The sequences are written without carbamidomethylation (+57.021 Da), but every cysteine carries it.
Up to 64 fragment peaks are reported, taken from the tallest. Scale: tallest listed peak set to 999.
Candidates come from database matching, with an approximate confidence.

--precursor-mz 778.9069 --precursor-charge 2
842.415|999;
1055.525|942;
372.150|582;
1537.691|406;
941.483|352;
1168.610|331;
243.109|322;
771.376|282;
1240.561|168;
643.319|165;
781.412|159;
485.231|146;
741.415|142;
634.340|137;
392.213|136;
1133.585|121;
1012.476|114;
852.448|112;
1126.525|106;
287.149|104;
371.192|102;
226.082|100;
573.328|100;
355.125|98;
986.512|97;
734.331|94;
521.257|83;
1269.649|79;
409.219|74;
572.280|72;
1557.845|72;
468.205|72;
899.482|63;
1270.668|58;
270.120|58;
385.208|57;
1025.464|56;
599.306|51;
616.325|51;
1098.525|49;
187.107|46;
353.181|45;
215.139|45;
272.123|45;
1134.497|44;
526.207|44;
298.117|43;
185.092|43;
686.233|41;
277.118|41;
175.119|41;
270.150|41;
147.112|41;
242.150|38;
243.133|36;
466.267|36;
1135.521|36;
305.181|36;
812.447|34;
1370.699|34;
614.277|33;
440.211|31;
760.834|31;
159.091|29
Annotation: 175.12 = y1; 409.22 = y3; 572.28 = y4; 643.32 = y5; 771.38 = y6; 842.42 = y7; 941.48 = y8; 1055.53 = y9; 1168.61 = y10; 1269.65 = y11; 1370.70 = y12; 187.11 = b2; 616.33 = b6; 371.19 = b4-H2O; 599.31 = b6-NH3; 215.14 = int TL
Potential peptides: {"VSTTLNVAQAYYAR": 0.99}
PTMs: none
Precursor error: -0.1 ppm
Matched intensity: 44%
Bonds covered: 11 of 13
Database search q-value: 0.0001
Species: Homo sapiens
Precursor neutral mass: 1555.799 Da
Residues the ladder does not order: V1-S2, Y12-A13

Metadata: Taxon: Homo sapiens. Proteolysis was carried out with trypsin. Recorded on Q Exactive.